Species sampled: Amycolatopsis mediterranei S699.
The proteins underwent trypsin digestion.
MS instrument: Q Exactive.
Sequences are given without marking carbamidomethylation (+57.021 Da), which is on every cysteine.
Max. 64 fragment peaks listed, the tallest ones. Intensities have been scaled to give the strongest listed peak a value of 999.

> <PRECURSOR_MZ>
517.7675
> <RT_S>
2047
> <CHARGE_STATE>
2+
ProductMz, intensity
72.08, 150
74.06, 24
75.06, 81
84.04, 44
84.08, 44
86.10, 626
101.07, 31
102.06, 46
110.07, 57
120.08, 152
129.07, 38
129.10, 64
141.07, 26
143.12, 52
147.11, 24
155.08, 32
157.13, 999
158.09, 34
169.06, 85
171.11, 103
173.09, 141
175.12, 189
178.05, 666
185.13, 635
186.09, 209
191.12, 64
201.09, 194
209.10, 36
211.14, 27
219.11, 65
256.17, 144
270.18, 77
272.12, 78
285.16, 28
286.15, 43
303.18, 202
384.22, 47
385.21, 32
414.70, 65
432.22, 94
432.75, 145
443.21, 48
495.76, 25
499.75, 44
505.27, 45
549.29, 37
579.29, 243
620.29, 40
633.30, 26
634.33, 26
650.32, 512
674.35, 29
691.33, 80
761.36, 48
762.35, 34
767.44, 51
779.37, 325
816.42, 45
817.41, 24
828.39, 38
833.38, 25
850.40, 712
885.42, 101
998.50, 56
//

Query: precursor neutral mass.
1033.520 Da, found by subtracting 1.00728 from the m/z and multiplying the difference by 2.

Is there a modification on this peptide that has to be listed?
No.

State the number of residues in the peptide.
9 residues.

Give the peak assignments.
175.12 y1 +R; 303.18 y2 +Q; 432.22 y3 +E; 579.29 y4 +F; 650.32 y5 +A; 779.37 y6 +E; 850.40 y7 +A; 185.13 b2 +AL; 256.17 b3 +A; 385.21 b4 +E; 158.09 y1-17; 286.15 y2-17; 633.30 y5-17; 761.36 y6-18; 833.38 y7-17; 157.13 a2; 173.09 int AE-28; 191.12 int AF-28; 201.09 int AE; 219.11 int AF; 272.12 int AEA; 84.04 imm E-18; 86.10 imm L/I; 101.07 imm Q; 102.06 imm E; 120.08 imm F

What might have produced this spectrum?
ALAEAFEQR - very high

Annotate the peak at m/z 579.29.
That's y4 at m/z 579.29, in other words the last 4 residues (FEQR), charge 1+.

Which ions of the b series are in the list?
b2, b3 and b4.

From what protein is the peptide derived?
CRP/FNR family transcriptional regulator (RAM_07710, A0A9R0U6W2), residues 103 to 111; it is shared, with other genes numbering 1.

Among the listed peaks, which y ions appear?
y1, y2, y3, y4, y5, y6 and y7.